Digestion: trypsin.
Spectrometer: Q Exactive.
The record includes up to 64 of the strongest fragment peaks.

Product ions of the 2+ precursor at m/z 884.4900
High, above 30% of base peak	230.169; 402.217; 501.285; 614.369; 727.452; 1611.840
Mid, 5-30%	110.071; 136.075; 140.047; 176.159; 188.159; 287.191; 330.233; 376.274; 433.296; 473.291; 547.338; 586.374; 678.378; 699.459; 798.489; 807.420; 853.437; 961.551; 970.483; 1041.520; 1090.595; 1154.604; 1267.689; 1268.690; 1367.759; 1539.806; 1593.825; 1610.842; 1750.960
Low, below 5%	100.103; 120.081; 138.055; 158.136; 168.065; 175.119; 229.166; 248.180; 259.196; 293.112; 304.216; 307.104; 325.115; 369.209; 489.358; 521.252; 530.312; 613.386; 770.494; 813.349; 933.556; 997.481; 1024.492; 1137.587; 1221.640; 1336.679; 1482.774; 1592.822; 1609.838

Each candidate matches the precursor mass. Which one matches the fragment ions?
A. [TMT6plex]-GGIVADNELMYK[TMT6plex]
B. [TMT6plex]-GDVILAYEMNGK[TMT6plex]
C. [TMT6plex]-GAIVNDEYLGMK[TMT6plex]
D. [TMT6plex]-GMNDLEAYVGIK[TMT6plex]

B
Ion matches (b and y): 2 for A, 18 for B, 2 for C and 3 for D.

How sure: confident, 99%
Marked peaks: 136.075: Y immonium, 230.169: tag ion, 259.196: a1, 287.191: b1, 293.112: YE internal, 376.274: y1, 402.217: b2, 433.296: y2, 473.291: a3, 501.285: b3, 530.312: y3-NH3, 547.338: y3, 586.374: a4, 614.369: b4, 678.378: y4, 699.459: a5, 727.452: b5, 770.494: a6, 798.489: b6, 807.420: y5, 933.556: a7, 961.551: b7, 970.483: y6, 1024.492: y7-NH3, 1041.520: y7, 1090.595: b8, 1137.587: y8-NH3, 1154.604: y8, 1221.640: b9, 1267.689: y9